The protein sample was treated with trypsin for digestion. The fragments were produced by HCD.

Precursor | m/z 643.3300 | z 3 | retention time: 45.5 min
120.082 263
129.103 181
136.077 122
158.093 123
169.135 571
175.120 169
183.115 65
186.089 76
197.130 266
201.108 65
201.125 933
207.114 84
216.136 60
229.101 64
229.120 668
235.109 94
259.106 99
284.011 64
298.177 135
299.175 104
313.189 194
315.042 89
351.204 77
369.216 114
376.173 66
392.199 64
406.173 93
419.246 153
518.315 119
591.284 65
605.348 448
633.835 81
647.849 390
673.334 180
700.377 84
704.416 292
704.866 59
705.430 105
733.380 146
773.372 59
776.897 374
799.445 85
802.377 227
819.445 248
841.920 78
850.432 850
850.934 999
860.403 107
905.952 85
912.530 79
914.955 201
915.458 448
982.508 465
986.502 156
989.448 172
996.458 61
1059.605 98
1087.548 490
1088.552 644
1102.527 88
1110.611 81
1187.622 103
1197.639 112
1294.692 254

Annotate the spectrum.
120.082 [immonium F] | 136.077 [immonium Y] | 158.093 [y_1-NH3] | 175.120 [y_1] | 201.125 [a_2] | 207.114 [int FS-CO] | 216.136 [int SK] | 229.120 [b_2] | 235.109 [int FS] | 259.106 [int SGN] | 313.189 [int PSK] | 406.173 [int FSGN] | 419.246 [y_3] | 518.315 [y_4] | 591.284 [int PSKYD] | 605.348 [y_5] | 647.849 [y_11^2+] | 704.416 [y_6] | 704.866 [y_12^2+] | 733.380 [y_13^2+] | 776.897 [y_14^2+] | 819.445 [y_7] | 841.920 [y_15-NH3^2+] | 850.432 [y_15^2+] | 850.934 [y_15^2+ isotope] | 905.952 [y_16-H2O^2+] | 914.955 [y_16^2+] | 982.508 [y_8] | 1110.611 [y_9] | 1197.639 [y_10] | 1294.692 [y_11]

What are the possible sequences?
VEFSGNPSKYDVSVMLR (near certain, 99%)

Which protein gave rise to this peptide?
Sodium channel regulatory subunit beta-2 (SCN2B, O60939), residues 99 to 115.

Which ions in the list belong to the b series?
b2.

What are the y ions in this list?
y1, y3, y4, y5, y6, y7, y8, y9, y10, y11, y12, y13, y14, y15 and y16.